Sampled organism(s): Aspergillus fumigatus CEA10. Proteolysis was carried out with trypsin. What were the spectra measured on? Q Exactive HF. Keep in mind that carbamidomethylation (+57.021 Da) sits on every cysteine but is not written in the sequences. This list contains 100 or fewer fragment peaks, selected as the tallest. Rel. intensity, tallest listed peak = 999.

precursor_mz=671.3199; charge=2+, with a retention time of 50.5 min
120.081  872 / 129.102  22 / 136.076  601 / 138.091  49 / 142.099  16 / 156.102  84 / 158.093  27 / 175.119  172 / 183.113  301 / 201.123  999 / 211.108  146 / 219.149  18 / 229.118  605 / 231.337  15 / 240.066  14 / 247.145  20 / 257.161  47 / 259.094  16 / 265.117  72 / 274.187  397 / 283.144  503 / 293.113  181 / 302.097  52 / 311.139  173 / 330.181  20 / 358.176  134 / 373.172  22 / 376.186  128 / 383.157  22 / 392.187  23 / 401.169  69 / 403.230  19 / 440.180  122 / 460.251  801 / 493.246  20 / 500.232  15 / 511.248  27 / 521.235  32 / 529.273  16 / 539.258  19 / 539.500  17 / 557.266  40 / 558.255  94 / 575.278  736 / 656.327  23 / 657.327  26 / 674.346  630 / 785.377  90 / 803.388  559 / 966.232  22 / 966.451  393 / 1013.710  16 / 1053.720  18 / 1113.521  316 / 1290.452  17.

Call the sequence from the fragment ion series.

The precursor appears at m/z 671.3199 with charge 2+; its neutral mass is 1340.625 Da.

Start at 19.018 (water plus a proton) and follow the y series from the C-terminus:
y1 175.119: +156.101 = R
y2 274.187: +99.068 = V
y3 403.230: +129.043 = E
y4 460.251: +57.021 = G
y5 575.278: +115.027 = perhaps D
y6 674.346: +99.068 = V
y7 803.388: +129.042 = E
y8 966.451: +163.063 = Y
y9 1113.521: +147.070 = F
Step from the last y ion to MH+: 228.11 = a mass that would fit D + L/I, or E + V, or M + P

b ions: N-terminus first, starting mass one proton (1.007):
b2 229.118: +228.111 = a mass that would fit D + L/I, or E + V, or M + P
b3 376.186: +147.068 = F

Reading, N- to C-terminus: (228.111 Da)FYEV(115.027 Da)GEVR (unresolved stretches are given as masses).

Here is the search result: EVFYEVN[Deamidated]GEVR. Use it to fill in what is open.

228.111: EV, 228.111 by calculation
115.027: N[Deamidated], 115.027 by calculation
Calculated mass 1340.625 Da; observed 1340.625 Da.

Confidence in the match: high
Fragment matches: imm. F = 120.081 | imm. Y = 136.076 | y1-NH3 = 158.093 | y1 = 175.119 | a2 = 201.123 | b2-H2O = 211.108 | int VF-CO = 219.149 | b2 = 229.118 | int VF = 247.145 | y2-NH3 = 257.161 | int YE-CO = 265.117 | y2 = 274.187 | int FY-CO = 283.144 | int YE = 293.113 | int N[Deamidated]GE = 302.097 | int FY = 311.139 | b3-H2O = 358.176 | b3 = 376.186 | int EVN[Deamidated]G = 401.169 | y3 = 403.230 | int FYE = 440.180 | y4 = 460.251 | b4-H2O = 521.235 | y9^2 = 557.266 | y5-NH3 = 558.255 | y5 = 575.278 | y6 = 674.346 | y7-H2O = 785.377 | y7 = 803.388 | y8 = 966.451 | y9 = 1113.521